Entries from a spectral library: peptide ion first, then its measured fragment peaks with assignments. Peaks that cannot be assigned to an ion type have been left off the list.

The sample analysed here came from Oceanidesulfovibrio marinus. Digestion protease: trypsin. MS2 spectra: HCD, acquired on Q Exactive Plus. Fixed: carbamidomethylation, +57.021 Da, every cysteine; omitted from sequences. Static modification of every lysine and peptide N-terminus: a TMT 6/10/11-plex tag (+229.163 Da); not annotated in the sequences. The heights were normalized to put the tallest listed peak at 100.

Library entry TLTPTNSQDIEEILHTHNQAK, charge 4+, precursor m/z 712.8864
101.07 8 imm(Q)
110.07 15 imm(H)
216.10 8 int(TN)
230.17 24 cleaved tag
244.09 6 int(QD)
259.09 8 int(EE)
295.14 10 int(PTN-H2O)
313.15 7 int(PTN)
331.12 11 int(SQD)
376.27 36 y1
444.30 14 b2
447.31 14 y2
464.26 13 y6++
527.34 10 b3-H2O
532.79 24 y7++
545.35 100 b3
575.37 8 y3
589.33 19 y8++
643.27 11 int(PTNSQD)
645.88 18 y9++
689.41 15 y4
701.39 12 y10-H2O++
710.40 20 y10++
725.44 7 b5-H2O
743.45 29 b5
765.92 19 y11-H2O++
774.92 45 y11++
826.47 16 y5
831.46 23 y12++
857.49 21 b6
888.97 31 y13++
927.52 14 y6
1064.58 7 y7
1187.61 11 b9
Est. probability: 0.99

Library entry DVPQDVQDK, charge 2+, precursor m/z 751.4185
230.17 51 cleaved tag
317.20 2 a1
341.15 4 int(PQD)
345.20 75 b1
376.27 79 y1
416.27 35 a2
440.21 3 int(VPQD)
444.26 100 b2
491.30 10 y2
529.79 9 y7++
541.32 3 b3
619.36 13 y3
669.38 5 b4
718.43 40 y4
742.91 16 prec-NH3++
784.40 41 b5
833.46 9 y5
883.47 6 b6
961.52 4 y6
1011.53 2 b7
1058.57 75 y7
1126.56 22 b8
1157.63 10 y8
Est. probability: 0.99

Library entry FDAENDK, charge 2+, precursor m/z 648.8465
230.17 98 cleaved tag
349.24 10 a1
376.27 100 y1
377.24 20 b1
491.30 8 y2
492.26 63 b2
563.30 9 b3
605.35 15 y3
639.84 17 prec-H2O++
640.34 22 prec-NH3++
664.35 3 a4
692.34 17 b4
734.39 8 y4
805.42 36 y5
920.46 20 y6
921.41 43 b6
Est. probability: 0.99

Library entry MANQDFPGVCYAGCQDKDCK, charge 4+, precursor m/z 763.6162
120.08 78 imm(F)
136.08 24 imm(Y)
155.08 35 int(PG)
230.17 40 cleaved tag
254.15 17 int(PGV)
292.13 13 int(YAG)
361.21 9 b1
376.27 21 y1
414.18 10 int(PGVC)
432.25 14 b2
536.30 19 y2
546.29 13 b3
562.31 9 y5++
674.35 10 b4
706.01 61 y14+++
734.87 48 y8++
770.38 44 y9++
789.38 100 b5
851.92 29 y10++
908.45 9 a6
931.93 43 y11++
936.44 58 b6
1009.98 14 y13++
1058.50 40 y14++
1090.52 10 b8
1189.59 8 b9
Est. probability: 0.99